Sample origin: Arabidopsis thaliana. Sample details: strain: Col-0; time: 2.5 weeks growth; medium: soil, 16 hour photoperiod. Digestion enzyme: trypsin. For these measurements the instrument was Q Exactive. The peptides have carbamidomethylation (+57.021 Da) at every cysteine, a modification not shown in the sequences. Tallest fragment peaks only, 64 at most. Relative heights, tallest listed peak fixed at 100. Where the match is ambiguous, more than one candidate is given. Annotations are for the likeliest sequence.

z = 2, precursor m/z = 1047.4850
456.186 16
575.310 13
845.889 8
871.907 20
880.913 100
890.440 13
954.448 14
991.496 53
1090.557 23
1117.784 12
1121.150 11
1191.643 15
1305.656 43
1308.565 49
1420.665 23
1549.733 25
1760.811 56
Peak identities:
  575.310 y5
  890.440 y8 +SEV
  991.496 y9 +T
  1090.557 y10 +V
  1305.656 y12 +NT
  1420.665 y13 +D
  1549.733 y14 +E
  1760.811 y16 +PN
  880.913 y16^2
  954.448 y17^2 +F
  871.907 y16-H2O^2
Putative IDs: {"EGFPNEDNTVTSEVTETPK": 0.99}
Modified residues: none | Formula: C88H136N22O37 | Error: +5.6 ppm | Explained intensity: 78% | Observed mass: 2092.955 Da | Order not shown by the fragments: E1-G2, P4-N5, N8-T9, S12-V14, T15-K19